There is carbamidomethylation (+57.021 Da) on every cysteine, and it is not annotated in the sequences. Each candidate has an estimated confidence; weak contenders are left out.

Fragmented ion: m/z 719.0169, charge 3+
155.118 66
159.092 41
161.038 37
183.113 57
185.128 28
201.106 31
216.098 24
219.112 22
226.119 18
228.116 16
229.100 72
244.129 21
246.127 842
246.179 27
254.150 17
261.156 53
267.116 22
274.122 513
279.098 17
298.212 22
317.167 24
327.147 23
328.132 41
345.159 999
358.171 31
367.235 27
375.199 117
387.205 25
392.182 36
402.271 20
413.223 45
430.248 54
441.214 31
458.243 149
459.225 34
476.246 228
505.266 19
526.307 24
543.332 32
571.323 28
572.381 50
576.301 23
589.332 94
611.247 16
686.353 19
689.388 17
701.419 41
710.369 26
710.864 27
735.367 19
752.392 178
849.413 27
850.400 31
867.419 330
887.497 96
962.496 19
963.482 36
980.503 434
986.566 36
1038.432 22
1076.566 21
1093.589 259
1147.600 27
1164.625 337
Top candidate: YMSQTPVCAMVWEGLGVVK
Assignment confidence: good
Modified residues: only the fixed ones | Molecular formula: C96H151N23O27S3 | Cleavages seen: 8 of 18 | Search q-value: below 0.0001 | Protein: Nucleoside diphosphate kinase (NEMVEDRAFT_v1g169568, A7SE68) | Residues: 67-85 | Taxon: Nematostella vectensis | Order not fixed by the main ion series: Y1-T5, P6-A9, G14-L15, G16-V17, V18-K19
Ion assignments: 246.179 y2 +VK | 402.271 y4 +GV | 572.381 y6 +GL | 701.419 y7 +E | 887.497 y8 +W | 986.566 y9 +V | 611.247 b5 | 1038.432 b9 | 267.116 a2 | 159.092 immonium W

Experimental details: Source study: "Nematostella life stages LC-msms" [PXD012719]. The sample is from Nematostella vectensis. The protease here was trypsin. Run on Q Exactive, fragmented with HCD.